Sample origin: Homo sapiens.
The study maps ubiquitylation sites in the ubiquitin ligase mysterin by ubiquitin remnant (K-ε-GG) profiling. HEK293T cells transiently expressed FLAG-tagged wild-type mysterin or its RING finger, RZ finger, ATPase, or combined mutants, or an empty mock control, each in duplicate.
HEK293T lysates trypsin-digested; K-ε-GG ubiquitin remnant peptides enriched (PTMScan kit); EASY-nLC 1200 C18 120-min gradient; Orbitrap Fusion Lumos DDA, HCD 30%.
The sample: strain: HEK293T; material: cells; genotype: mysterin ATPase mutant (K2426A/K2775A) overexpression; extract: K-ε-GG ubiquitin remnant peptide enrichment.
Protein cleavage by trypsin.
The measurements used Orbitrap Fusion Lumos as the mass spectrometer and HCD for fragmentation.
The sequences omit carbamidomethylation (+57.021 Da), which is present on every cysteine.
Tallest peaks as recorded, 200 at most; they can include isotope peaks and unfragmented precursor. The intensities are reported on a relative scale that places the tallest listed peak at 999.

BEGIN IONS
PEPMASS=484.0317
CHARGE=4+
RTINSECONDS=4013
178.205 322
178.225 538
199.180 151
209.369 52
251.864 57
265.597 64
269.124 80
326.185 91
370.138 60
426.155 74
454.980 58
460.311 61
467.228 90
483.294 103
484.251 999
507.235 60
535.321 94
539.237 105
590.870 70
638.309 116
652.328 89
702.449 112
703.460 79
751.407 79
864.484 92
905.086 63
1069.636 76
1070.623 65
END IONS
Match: LICQHIVPGNVK[+114.0429]SLLK
Estimated probability: 90%
Theoretical neutral mass: 1932.0979 Da | Precursor error: -0.1 ppm | Intensity explained: 24% | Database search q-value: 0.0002 | Species: Homo sapiens | Neutral mass: 1932.098 Da
What each peak is: [(199.180, "a2"), (702.449, "y5"), (539.237, "internal ICQH"), (535.321, "y9(2+)"), (864.484, "b7"), (652.328, "b5"), (269.124, "internal PGN"), (1069.636, "y9"), (426.155, "internal CQH"), (460.311, "y4")]